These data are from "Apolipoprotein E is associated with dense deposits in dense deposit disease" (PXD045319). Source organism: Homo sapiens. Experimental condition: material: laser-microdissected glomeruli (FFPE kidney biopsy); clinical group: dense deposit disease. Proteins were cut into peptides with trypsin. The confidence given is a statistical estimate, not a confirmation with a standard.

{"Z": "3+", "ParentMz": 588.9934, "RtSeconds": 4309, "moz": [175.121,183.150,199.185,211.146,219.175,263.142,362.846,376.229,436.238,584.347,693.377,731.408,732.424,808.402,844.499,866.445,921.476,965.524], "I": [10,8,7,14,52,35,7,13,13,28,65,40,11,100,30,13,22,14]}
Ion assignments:
175.121	y(1)
436.238	y(3)
693.377	y(6)
808.402	y(7)
921.476	y(8)
584.347	b(5)
731.408	b(6)
844.499	b(7)
Call: [Carbamidomethyl]-KADIVFLLDGSINFR - tentative; else K[Carbamidomethyl]ADIVFLLDGSINFR - speculative
The site of the modification is ambiguous.
Precursor neutral mass: 1763.958 Da